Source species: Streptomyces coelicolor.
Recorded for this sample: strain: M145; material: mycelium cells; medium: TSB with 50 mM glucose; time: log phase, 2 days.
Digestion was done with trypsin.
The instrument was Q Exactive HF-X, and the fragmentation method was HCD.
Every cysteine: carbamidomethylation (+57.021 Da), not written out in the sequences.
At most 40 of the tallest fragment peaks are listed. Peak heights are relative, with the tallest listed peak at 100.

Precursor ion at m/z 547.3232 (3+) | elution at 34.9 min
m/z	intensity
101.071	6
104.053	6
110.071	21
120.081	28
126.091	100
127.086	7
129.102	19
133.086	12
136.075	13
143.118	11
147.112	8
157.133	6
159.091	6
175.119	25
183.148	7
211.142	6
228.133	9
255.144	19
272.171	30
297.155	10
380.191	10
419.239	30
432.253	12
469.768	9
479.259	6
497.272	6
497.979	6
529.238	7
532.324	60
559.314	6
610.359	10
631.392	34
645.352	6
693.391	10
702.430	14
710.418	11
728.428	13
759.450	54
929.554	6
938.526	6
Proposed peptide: LPAGATVTK(ac)GAVLFPR
P(correct): 0.99
Modifications: acetylation on K9; Molecular formula: C76H126N20O20; Theoretical neutral mass: 1638.9457 Da; Share of listed intensity explained: 75%; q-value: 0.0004; Protein: Methionine--tRNA ligase (metG, Q9F2I9); Protein's organism: Streptomyces coelicolor; Neutral mass: 1638.948 Da
Fragment assignments:
126.09	imm(K(ac)-NH3)
532.32	y4
759.45	y7
631.39	y5
419.24	y3
272.17	y2
120.08	imm(F)
175.12	y1
255.14	y2-NH3
702.43	y6
432.25	b9-H2O 2+
143.12	imm(K(ac))
693.39	b8-H2O
610.36	b7
297.16	PAGA internal
228.13	K(ac)G internal
469.77	b10 2+
183.15	a2
497.27	PAGATV internal
211.14	b2
929.55	y8
938.53	b10